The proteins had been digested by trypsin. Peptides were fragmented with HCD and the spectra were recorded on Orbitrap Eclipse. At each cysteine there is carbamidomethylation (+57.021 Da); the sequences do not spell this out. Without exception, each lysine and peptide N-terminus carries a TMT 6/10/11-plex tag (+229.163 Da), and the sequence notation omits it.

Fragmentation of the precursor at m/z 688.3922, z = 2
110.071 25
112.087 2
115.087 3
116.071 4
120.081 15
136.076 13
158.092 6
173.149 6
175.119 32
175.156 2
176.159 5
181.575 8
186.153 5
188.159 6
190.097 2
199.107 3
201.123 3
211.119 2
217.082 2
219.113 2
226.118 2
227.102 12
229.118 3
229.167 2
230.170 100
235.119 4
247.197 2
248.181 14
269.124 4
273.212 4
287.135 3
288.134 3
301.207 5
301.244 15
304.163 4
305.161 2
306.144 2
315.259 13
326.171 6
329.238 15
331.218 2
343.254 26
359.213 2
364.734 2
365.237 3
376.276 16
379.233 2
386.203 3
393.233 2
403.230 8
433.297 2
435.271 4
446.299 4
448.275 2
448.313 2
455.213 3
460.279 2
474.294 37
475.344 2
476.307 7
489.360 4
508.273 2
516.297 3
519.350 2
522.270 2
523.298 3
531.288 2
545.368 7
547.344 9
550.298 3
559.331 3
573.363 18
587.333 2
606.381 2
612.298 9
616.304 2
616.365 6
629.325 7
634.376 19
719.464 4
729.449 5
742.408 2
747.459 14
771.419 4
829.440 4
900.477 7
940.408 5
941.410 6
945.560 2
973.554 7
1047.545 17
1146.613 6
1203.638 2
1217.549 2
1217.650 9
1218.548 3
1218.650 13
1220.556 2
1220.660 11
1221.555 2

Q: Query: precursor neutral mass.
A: 1374.770 Da, i.e. (m/z − 1.00728) × 2.

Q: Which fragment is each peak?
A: 112.087 immonium R-NH3, 120.081 immonium F, 158.092 y1-NH3, 175.119 y1, 230.170 intact tag, 287.135 y2-NH3, 288.134 internal FAS-H2O, 301.244 a1, 304.163 y2, 306.144 internal FAS, 326.171 internal PQ(deam)V, 329.238 b1, 386.203 y3-NH3, 403.230 y3, 448.313 a2, 455.213 internal PQ(deam)VE, 476.307 b2, 519.350 a3, 547.344 b3, 606.381 a4, 612.298 y5-NH3, 616.365 b4-H2O, 629.325 y5, 634.376 b4, 719.464 a5, 729.449 b5-H2O, 742.408 y6, 747.459 b5, 829.440 y7, 900.477 y8, 945.560 a7, 973.554 b7, 1047.545 y9

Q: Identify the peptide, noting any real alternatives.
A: VFASLPQ(deam)VER
Est. probability: 85%

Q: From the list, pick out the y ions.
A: y1, y2, y3, y5, y6, y7, y8 and y9.

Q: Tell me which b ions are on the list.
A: b1, b2, b3, b4, b5 and b7.

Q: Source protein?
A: WD repeat-containing protein 1 (Wdr1, O88342), residues 8 to 17.

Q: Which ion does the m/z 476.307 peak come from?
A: For m/z 476.307, the assignment is b2: the first 2 residues (VF), charge 1+.